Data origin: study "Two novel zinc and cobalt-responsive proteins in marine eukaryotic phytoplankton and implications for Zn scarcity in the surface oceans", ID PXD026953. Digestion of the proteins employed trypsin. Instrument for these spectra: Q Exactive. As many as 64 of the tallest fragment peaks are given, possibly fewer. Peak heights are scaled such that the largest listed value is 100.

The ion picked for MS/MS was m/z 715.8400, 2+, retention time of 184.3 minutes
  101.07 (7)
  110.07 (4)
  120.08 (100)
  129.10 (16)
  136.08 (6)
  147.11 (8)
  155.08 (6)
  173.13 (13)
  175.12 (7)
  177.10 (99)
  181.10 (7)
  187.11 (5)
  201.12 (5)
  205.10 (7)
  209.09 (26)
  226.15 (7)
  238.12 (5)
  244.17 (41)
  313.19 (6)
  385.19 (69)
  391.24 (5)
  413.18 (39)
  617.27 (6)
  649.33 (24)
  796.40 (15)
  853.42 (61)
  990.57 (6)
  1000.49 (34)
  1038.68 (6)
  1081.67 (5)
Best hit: EPGFFGFGSNFPK
Confidence in the match: almost certain
Alternative assignments: none in contention
Mods: none; Calculated mass: 1429.6667 Da; Error: -0.8 ppm; Matched intensity: 77%; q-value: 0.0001; Protein match: Fucoxanthin chl a/c light-harvesting protein (Lhcr7, B8BYV4); Position in protein: 156-168; Residues the ladder does not order: E1-F4, G8-N10
Fragment assignments: y1 = 147.11, y2 = 244.17, y3 = 391.24, y6 = 649.33, y7 = 796.40, y8 = 853.42, y9 = 1000.49, y1-H2O = 129.10, y2-H2O = 226.15, b2-H2O = 209.09, b4-H2O = 413.18, b6-H2O = 617.27, internal PG = 155.08, internal GF-CO = 177.10, internal GF = 205.10, Imm-F = 120.08